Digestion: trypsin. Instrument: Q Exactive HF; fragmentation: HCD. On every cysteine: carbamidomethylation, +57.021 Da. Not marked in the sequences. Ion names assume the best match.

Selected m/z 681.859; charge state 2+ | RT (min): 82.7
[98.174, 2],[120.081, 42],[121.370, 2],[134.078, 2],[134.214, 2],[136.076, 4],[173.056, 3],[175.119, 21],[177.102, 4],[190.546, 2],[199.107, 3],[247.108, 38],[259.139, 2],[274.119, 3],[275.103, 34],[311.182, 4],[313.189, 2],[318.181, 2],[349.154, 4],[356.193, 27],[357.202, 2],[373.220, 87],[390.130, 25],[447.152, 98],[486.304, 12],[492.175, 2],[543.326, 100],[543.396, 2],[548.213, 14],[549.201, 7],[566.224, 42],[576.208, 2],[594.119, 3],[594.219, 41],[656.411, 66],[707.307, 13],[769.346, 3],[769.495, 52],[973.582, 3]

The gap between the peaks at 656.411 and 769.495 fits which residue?
The residue mass of leucine or isoleucine (L/I) is 113.084, which matches the gap of 113.084.

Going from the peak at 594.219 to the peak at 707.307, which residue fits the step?
The step is 113.088; leucine or isoleucine (L/I) has residue mass 113.084 and matches it.

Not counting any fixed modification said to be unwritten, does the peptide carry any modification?
Yes, it is modified: cyclisation to pyroglutamate on the N-terminus.

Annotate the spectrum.
175.119 y1
373.220 y3
486.304 y4
543.326 y5
656.411 y6
769.495 y7
973.582 y9
275.103 b2
390.130 b3
447.152 b4
594.219 b5
707.307 b6
259.139 y2-NH3
356.193 y3-NH3
576.208 b5-H2O
247.108 a2
566.224 a5
173.056 internal DG
199.107 internal PT
318.181 internal GFL
120.081 Imm-F
136.076 Imm-Y

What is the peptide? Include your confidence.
{"[Gln->pyro-Glu]-QYDGFLLGIPTR": "99%"}

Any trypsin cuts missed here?
Missed sites: 0.